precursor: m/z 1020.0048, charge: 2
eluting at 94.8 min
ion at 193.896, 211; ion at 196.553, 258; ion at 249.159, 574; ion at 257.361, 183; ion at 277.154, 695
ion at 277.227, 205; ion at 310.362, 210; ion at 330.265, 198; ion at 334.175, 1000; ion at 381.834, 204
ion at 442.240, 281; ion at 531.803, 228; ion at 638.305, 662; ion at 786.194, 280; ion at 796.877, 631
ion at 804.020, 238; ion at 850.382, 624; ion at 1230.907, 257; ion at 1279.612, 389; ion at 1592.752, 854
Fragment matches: 638.305 = y4; 850.382 = y6; 1279.612 = y10; 1592.752 = y13; 796.877 = y13^2; 277.154 = b2; 334.175 = b3; 249.159 = a2
Proposed peptide: YLGLPSEGPFKPDHYRY, fairly high
Modifications: none; Theoretical neutral mass: 2037.9949 Da; Error: +0.1 ppm; Share of listed intensity explained: 66%; Backbone bonds with an ion: 6 of 16; From protein: adenosylhomocysteinase (AHCY, A0A671US62); Position in protein: 436-452; Taxon: Sparus aurata

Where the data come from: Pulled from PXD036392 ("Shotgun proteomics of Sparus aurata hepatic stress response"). organism=Sparus aurata. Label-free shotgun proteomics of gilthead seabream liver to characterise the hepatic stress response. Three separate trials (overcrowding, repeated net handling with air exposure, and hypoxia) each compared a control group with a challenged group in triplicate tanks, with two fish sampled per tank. Experimental condition: material: liver; trial: hypoxia; time: 48 h. Digestion enzyme: trypsin. The instrument was Q Exactive.